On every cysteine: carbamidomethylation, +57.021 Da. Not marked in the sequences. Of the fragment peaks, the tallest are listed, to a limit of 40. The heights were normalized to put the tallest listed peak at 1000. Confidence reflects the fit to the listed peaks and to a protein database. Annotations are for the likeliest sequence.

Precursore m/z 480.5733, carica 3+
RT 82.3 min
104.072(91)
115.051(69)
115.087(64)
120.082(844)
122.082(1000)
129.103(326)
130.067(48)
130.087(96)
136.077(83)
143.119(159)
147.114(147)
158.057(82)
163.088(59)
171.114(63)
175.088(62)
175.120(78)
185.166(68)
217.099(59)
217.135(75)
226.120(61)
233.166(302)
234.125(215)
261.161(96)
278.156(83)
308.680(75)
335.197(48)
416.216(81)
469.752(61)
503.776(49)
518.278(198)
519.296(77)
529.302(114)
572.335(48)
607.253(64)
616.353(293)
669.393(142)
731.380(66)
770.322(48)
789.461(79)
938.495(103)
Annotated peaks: 147.114 (y1 +K), 278.156 (y2 +M), 519.296 (y5 +GAL), 616.353 (y6 +P), 308.680 (y6^2+), 731.380 (y7 +D), 503.776 (y9^2+ +FK), 129.103 (y1-H2O), 130.087 (y1-NH3), 234.125 (a2), 226.120 (int PGA), 120.082 (immonium F)
Likeliest peptide: NFGDFKDPGALMK
Assignment confidence: almost certain
PTMs: none
Theoretical neutral mass: 1438.6915 Da
Precursor mass error: +4.6 ppm
Backbone bonds with an ion: 6 of 12
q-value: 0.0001
Precursor neutral mass: 1438.698 Da
Residues the ladder does not order: N1-D4, F5-K6, G9-L11

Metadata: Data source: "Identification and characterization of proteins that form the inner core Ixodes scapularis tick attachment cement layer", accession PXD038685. The study covers Ixodes scapularis and Oryctolagus cuniculus. Sample details: extract: urea protein extract, trypsin digest. Protease: trypsin. The mass spectrometer was Q Exactive HF.